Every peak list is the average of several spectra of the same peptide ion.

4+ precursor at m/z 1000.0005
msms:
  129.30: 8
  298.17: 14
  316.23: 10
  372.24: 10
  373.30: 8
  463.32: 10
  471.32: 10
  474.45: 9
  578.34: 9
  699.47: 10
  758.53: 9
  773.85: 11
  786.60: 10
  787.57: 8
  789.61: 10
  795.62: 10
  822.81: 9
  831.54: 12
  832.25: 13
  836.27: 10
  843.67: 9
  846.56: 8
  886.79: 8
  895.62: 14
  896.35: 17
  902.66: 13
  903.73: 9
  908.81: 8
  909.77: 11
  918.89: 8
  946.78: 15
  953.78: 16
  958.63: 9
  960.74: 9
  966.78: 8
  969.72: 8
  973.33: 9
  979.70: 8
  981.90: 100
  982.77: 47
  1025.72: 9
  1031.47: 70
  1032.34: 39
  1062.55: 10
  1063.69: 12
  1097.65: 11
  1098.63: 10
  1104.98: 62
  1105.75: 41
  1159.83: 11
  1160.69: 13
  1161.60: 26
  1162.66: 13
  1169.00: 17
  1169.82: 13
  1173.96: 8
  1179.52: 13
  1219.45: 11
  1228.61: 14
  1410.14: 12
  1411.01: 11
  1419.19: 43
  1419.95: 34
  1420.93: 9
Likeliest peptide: DSLM[+15.9949]DLSFHVPTSNTQFVGDESRPPAHILWETILK - 0.99
Elemental formula: C179H274N46O56S | Monoisotopic mass: 3995.9728 Da | Protein match: FACT complex subunit SSRP1 (SSRP1, Q9LEF5) | Residues: 163-197 | Stretches of unproven order: D1-L3, M4-D5, L6-H9, P11-N14, Q16-F17, G19-I28, W30-E31, T32-K35
Assigned peaks: 298.17 -> b3-H2O+, 316.23 -> b3+, 463.32 -> b4+ or b8++, 474.45 -> y4+, 578.34 -> b5+, 789.61 -> y6+, 831.54 -> b15++, 895.62 -> b16++ or y15++, 902.66 -> y7+, 903.73 -> y7+ M+1, 981.90 -> y17++, 1031.47 -> y18++, 1062.55 -> b9+, 1104.98 -> y19++ or b20++, 1161.60 -> b10+, 1162.66 -> b10+ M+1, 1169.00 -> b21++ or y20++, 1219.45 -> y21++, 1419.19 -> y25++

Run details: Taxonomy: Zea mays. Fragment ions were generated by HCD. Fragment masses are of low resolution, good to about 0.5 m/z.